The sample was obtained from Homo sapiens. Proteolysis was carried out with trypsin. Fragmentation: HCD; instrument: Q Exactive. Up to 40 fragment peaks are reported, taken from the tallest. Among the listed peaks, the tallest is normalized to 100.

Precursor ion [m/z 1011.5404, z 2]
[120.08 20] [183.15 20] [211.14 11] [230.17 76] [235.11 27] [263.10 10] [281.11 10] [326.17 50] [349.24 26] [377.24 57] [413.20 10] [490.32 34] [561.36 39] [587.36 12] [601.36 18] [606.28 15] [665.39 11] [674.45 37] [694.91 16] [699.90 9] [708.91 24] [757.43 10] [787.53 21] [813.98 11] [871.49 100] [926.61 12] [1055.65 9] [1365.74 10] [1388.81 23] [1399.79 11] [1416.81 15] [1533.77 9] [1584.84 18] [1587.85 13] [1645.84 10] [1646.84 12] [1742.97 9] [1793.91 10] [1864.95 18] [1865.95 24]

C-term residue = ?
Aspartate [D].

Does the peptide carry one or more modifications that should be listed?
Yes, the following: a TMT 6/10/11-plex tag on the N-terminus.

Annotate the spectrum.
120.08 → immonium F
183.15 → PL-CO internal
211.14 → PL internal
230.17 → cleaved tag
263.10 → y2-H2O
281.11 → y2
326.17 → PLD internal
349.24 → a1
377.24 → b1
413.20 → SPLD internal
490.32 → b2
561.36 → b3
601.36 → b8²⁺
606.28 → y5
665.39 → b10²⁺
674.45 → b4
699.90 → b11-H2O²⁺
708.91 → b11²⁺
757.43 → b12²⁺
787.53 → b5
813.98 → b13²⁺
871.49 → b14²⁺
926.61 → b6-NH3
1055.65 → b7-NH3
1388.81 → a11
1399.79 → b11-NH3
1416.81 → b11
1645.84 → y15
1646.84 → y15 iso1

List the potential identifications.
- [TMT6plex]-FLALLREEGASPLDFD	confident, 99%

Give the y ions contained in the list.
y2, y5 and y15.

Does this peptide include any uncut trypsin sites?
1, located after R6.